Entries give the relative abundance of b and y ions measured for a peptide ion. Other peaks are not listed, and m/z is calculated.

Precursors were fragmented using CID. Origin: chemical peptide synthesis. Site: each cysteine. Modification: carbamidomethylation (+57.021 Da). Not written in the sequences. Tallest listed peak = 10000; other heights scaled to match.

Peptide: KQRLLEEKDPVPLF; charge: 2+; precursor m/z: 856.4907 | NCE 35
#1 257.16: 7 b2
#2 279.17: 292 y2
#3 376.22: 4536 y3
#4 408.24: 41 y7²⁺
#5 413.26: 172 b3
#6 449.26: 43 b7²⁺
#7 475.29: 125 y4
#8 513.31: 141 b8²⁺
#9 526.35: 134 b4
#10 537.28: 15 y9²⁺
#11 570.82: 368 b9²⁺
#12 572.34: 1849 y5
#13 619.35: 579 b10²⁺
#14 639.43: 515 b5
#15 650.36: 162 y11²⁺
#16 668.88: 4758 b11²⁺
#17 687.37: 340 y6
#18 717.41: 729 b12²⁺
#19 728.41: 146 y12²⁺
#20 768.47: 1653 b6
#21 773.95: 5200 b13²⁺
#22 792.44: 756 y13²⁺
#23 815.47: 585 y7
#24 897.52: 1224 b7
#25 944.51: 775 y8
#26 1025.61: 2087 b8
#27 1073.55: 206 y9
#28 1140.64: 10000 b9
#29 1186.64: 78 y10
#30 1237.69: 106 b10
#31 1299.72: 154 y11
#32 1336.76: 9653 b11
#33 1433.81: 6 b12
#34 1455.82: 110 y12
#35 1583.88: 11 y13

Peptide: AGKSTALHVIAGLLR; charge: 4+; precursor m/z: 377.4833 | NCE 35
#1 129.07: 25 b2
#2 129.08: 25 b3²⁺
#3 144.61: 143 y2²⁺
#4 172.60: 14 b4²⁺
#5 175.12: 273 y1
#6 201.15: 472 y3²⁺
#7 223.12: 26 b5²⁺
#8 229.66: 353 y4²⁺
#9 256.15: 7 b8³⁺
#10 257.16: 12 b3
#11 258.64: 120 b6²⁺
#12 265.18: 181 y5²⁺
#13 288.20: 4404 y2
#14 289.17: 702 b9³⁺
#15 293.52: 6 y8³⁺
#16 315.18: 10 b7²⁺
#17 321.72: 58 y6²⁺
#18 331.22: 11 y9³⁺
#19 344.19: 18 b4
#20 350.54: 272 b11³⁺
#21 383.71: 217 b8²⁺
#22 388.58: 25 y11³⁺
#23 401.29: 536 y3
#24 417.59: 18 y12³⁺
#25 445.24: 78 b5
#26 458.31: 1517 y4
#27 460.29: 108 y13³⁺
#28 496.32: 359 y9²⁺
#29 516.28: 110 b6
#30 529.35: 429 y5
#31 531.84: 258 y10²⁺
#32 553.82: 10000 b12²⁺
#33 582.37: 6 y11²⁺
#34 610.36: 489 b13²⁺
#35 625.88: 10 y12²⁺
#36 629.36: 32 b7
#37 642.43: 36 y6
#38 741.50: 13 y7
#39 766.42: 9 b8
#40 865.49: 9 b9
#41 978.57: 1 b10

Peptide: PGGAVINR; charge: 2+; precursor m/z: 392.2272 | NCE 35
#1 155.08: 2185 b2
#2 175.12: 2000 y1
#3 212.10: 1876 b3
#4 251.16: 120 y4²⁺
#5 283.14: 4783 b4
#6 286.68: 297 y5²⁺
#7 289.16: 1434 y2
#8 315.19: 125 y6²⁺
#9 343.70: 1014 y7²⁺
#10 382.21: 5220 b5
#11 402.25: 6523 y3
#12 495.29: 880 b6
#13 501.31: 6353 y4
#14 572.35: 1472 y5
#15 609.34: 322 b7
#16 629.37: 6816 y6
#17 686.39: 10000 y7

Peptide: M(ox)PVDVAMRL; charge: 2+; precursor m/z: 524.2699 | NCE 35
#1 245.10: 2644 b2
#2 288.20: 1649 y2
#3 295.18: 176 y5²⁺
#4 344.16: 3733 b3
#5 402.23: 1333 y7²⁺
#6 419.24: 3218 y3
#7 450.75: 2430 y8²⁺
#8 458.72: 10000 b8²⁺
#9 459.19: 10000 b4
#10 490.28: 8701 y4
#11 558.26: 1000 b5
#12 589.35: 3325 y5
#13 629.30: 572 b6
#14 704.38: 9282 y6
#15 760.34: 281 b7
#16 803.44: 4905 y7
#17 900.50: 1300 y8
#18 916.44: 614 b8

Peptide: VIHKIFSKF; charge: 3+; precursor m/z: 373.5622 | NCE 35
#1 166.09: 253 y1
#2 191.11: 3 y3²⁺
#3 213.16: 822 b2
#4 239.66: 74 b4²⁺
#5 264.64: 86 y4²⁺
#6 294.18: 100 y2
#7 296.20: 352 b5²⁺
#8 321.19: 214 y5²⁺
#9 350.22: 202 b3
#10 381.21: 229 y3
#11 385.23: 305 y6²⁺
#12 413.25: 19 b7²⁺
#13 453.76: 10000 y7²⁺
#14 477.30: 257 b8²⁺
#15 478.31: 189 b4
#16 510.31: 1974 y8²⁺
#17 528.28: 471 y4
#18 591.40: 39 b5
#19 641.37: 255 y5
#20 738.47: 3 b6
#21 769.46: 106 y6
#22 825.50: 5 b7
#23 906.52: 2 y7

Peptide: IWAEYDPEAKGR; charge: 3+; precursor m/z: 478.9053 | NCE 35
#1 175.12: 29 y1
#2 180.62: 1 y3²⁺
#3 216.14: 30 y4²⁺
#4 232.14: 19 y2
#5 280.66: 6 y5²⁺
#6 300.17: 1732 b2
#7 329.19: 2227 y6²⁺
#8 360.24: 12 y3
#9 371.21: 216 b3
#10 386.70: 235 y7²⁺
#11 431.27: 109 y4
#12 468.23: 497 y8²⁺
#13 500.25: 155 b4
#14 532.75: 859 y9²⁺
#15 560.32: 32 y5
#16 568.27: 10000 y10²⁺
#17 602.29: 32 b10²⁺
#18 630.80: 14 b11²⁺
#19 657.37: 156 y6
#20 661.31: 1243 y11²⁺
#21 663.31: 70 b5
#22 772.39: 42 y7
#23 778.34: 414 b6
#24 935.46: 10 y8
#25 1004.44: 10 b8

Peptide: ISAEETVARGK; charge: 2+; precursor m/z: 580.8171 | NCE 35
#1 201.12: 908 b2
#2 204.13: 461 y2
#3 272.16: 210 b3
#4 316.20: 87 y6²⁺
#5 360.24: 1245 y3
#6 380.72: 471 y7²⁺
#7 401.20: 614 b4
#8 431.27: 3867 y4
#9 445.24: 998 y8²⁺
#10 479.25: 153 b9²⁺
#11 480.76: 7153 y9²⁺
#12 507.76: 131 b10²⁺
#13 524.28: 10000 y10²⁺
#14 530.25: 3169 b5
#15 530.34: 3169 y5
#16 631.29: 5742 b6
#17 631.39: 5742 y6
#18 730.36: 206 b7
#19 760.43: 5376 y7
#20 801.40: 94 b8
#21 889.47: 2361 y8
#22 957.50: 1553 b9
#23 960.51: 2620 y9
#24 1014.52: 585 b10
#25 1047.54: 1005 y10

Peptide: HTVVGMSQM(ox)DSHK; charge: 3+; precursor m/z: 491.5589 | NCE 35
#1 142.59: 31 y2²⁺
#2 147.11: 729 y1
#3 186.11: 228 y3²⁺
#4 219.13: 86 b4²⁺
#5 239.11: 2727 b2
#6 243.62: 111 y4²⁺
#7 284.17: 540 y2
#8 313.16: 576 b6²⁺
#9 317.14: 1091 y5²⁺
#10 338.18: 1197 b3
#11 356.68: 2084 b7²⁺
#12 371.20: 2737 y3
#13 381.17: 1489 y6²⁺
#14 420.71: 482 b8²⁺
#15 424.68: 7314 y7²⁺
#16 437.25: 1709 b4
#17 490.20: 15 y8²⁺
#18 494.22: 1354 b9²⁺
#19 494.27: 1354 b5
#20 518.71: 2301 y9²⁺
#21 568.25: 3547 y10²⁺
#22 595.25: 512 b11²⁺
#23 617.78: 10000 y11²⁺
#24 625.31: 6133 b6
#25 633.27: 7666 y5
#26 663.78: 5400 b12²⁺
#27 668.31: 6440 y12²⁺
#28 712.34: 1438 b7
#29 761.32: 2058 y6
#30 840.40: 757 b8
#31 848.36: 3740 y7
#32 979.40: 183 y8
#33 987.44: 66 b9
#34 1036.42: 709 y9
#35 1102.47: 182 b10
#36 1135.49: 210 y10
#37 1189.50: 313 b11

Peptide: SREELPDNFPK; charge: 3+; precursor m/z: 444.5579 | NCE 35
#1 147.11: 30 y1
#2 187.10: 32 b3²⁺
#3 196.12: 2 y3²⁺
#4 244.14: 80 b2
#5 244.17: 80 y2
#6 251.62: 51 b4²⁺
#7 253.14: 12 y4²⁺
#8 308.16: 2028 b5²⁺
#9 310.66: 10 y5²⁺
#10 356.68: 417 b6²⁺
#11 359.18: 10000 y6²⁺
#12 373.18: 61 b3
#13 391.23: 42 y3
#14 414.20: 83 b7²⁺
#15 415.72: 203 y7²⁺
#16 471.22: 38 b8²⁺
#17 480.25: 4 y8²⁺
#18 502.23: 869 b4
#19 505.28: 92 y4
#20 544.75: 131 b9²⁺
#21 544.77: 131 y9²⁺
#22 593.28: 69 b10²⁺
#23 615.31: 3916 b5
#24 620.30: 271 y5
#25 712.36: 2 b6
#26 717.36: 2588 y6
#27 827.39: 4 b7
#28 830.44: 7 y7
#29 959.48: 1 y8
#30 1088.50: 1 b9
#31 1088.53: 1 y9

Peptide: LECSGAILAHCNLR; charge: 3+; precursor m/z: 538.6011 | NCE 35
#1 175.12: 92 y1
#2 201.63: 3 y3²⁺
#3 243.13: 1035 b2
#4 288.20: 38 y2
#5 350.17: 138 y5²⁺
#6 385.69: 105 y6²⁺
#7 402.25: 253 y3
#8 403.16: 667 b3
#9 442.23: 310 y7²⁺
#10 490.20: 192 b4
#11 498.77: 284 y8²⁺
#12 526.76: 2800 b10²⁺
#13 534.29: 14 y9²⁺
#14 547.22: 35 b5
#15 562.28: 167 y4
#16 562.80: 1238 y10²⁺
#17 606.32: 2207 y11²⁺
#18 618.26: 80 b6
#19 663.80: 87 b12²⁺
#20 686.33: 10000 y12²⁺
#21 699.34: 133 y5
#22 720.34: 144 b13²⁺
#23 731.34: 85 b7
#24 750.86: 1399 y13²⁺
#25 770.37: 88 y6
#26 844.42: 52 b8
#27 883.46: 69 y7
#28 915.46: 7 b9
#29 996.54: 7 y8
#30 1124.60: 38 y10
#31 1326.59: 4 b12

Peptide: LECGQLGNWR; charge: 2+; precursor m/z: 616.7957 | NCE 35
#1 175.12: 84 y1
#2 243.13: 1021 b2
#3 323.18: 70 y5²⁺
#4 361.20: 1578 y2
#5 387.21: 12 y6²⁺
#6 403.16: 1092 b3
#7 460.19: 268 b4
#8 475.24: 1266 y3
#9 495.73: 10000 y8²⁺
#10 532.26: 6528 y4
#11 560.25: 912 y9²⁺
#12 588.24: 1689 b5
#13 645.35: 4080 y5
#14 701.33: 2468 b6
#15 758.35: 514 b7
#16 773.41: 803 y6
#17 830.43: 3391 y7
#18 872.39: 786 b8
#19 990.46: 4844 y8
#20 1058.47: 466 b9
#21 1119.50: 89 y9

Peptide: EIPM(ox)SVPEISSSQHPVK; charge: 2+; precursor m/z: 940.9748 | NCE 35
#1 340.19: 15 b3
#2 343.23: 141 y3
#3 435.23: 4 y8²⁺
#4 480.29: 95 y4
#5 487.22: 34 b4
#6 556.29: 46 y10²⁺
#7 574.25: 71 b5
#8 604.82: 62 y11²⁺
#9 608.35: 54 y5
#10 654.35: 50 y12²⁺
#11 673.32: 664 b6
#12 695.38: 117 y6
#13 697.87: 65 y13²⁺
#14 770.38: 113 b7
#15 771.39: 59 y14²⁺
#16 782.42: 240 y7
#17 818.39: 31 b15²⁺
#18 819.91: 10000 y15²⁺
#19 867.92: 98 b16²⁺
#20 869.45: 542 y8
#21 876.45: 340 y16²⁺
#22 982.53: 216 y9
#23 1012.50: 127 b9
#24 1099.53: 46 b10
#25 1111.57: 67 y10
#26 1186.57: 23 b11
#27 1208.63: 7261 y11
#28 1273.60: 40 b12
#29 1307.70: 163 y12
#30 1394.73: 294 y13
#31 1401.66: 28 b13
#32 1538.72: 205 b14
#33 1541.76: 26 y14
#34 1635.77: 3 b15
#35 1638.82: 81 y15
#36 1734.84: 18 b16

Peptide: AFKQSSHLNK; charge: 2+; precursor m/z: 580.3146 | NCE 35
#1 219.11: 650 b2
#2 261.16: 2284 y2
#3 299.67: 445 y5²⁺
#4 325.17: 367 b6²⁺
#5 343.19: 224 y6²⁺
#6 347.21: 1226 b3
#7 374.24: 1760 y3
#8 407.21: 1444 y7²⁺
#9 471.26: 9263 y8²⁺
#10 475.27: 3040 b4
#11 507.26: 4492 b9²⁺
#12 511.30: 1693 y4
#13 544.80: 3115 y9²⁺
#14 562.30: 8638 b5
#15 598.33: 1580 y5
#16 649.33: 940 b6
#17 685.36: 10000 y6
#18 786.39: 2211 b7
#19 813.42: 6313 y7
#20 899.47: 3137 b8
#21 941.52: 1615 y8
#22 1013.52: 2151 b9

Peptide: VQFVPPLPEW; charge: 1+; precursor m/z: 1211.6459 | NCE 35
#1 375.20: 15 b3
#2 431.19: 312 y3
#3 474.27: 47 b4
#4 544.28: 69 y4
#5 571.32: 44 b5
#6 641.33: 98 y5
#7 668.38: 8 b6
#8 738.38: 10000 y6
#9 781.46: 1606 b7
#10 837.45: 581 y7
#11 878.51: 62 b8
#12 984.52: 214 y8
#13 1007.56: 277 b9
#14 1112.58: 21 y9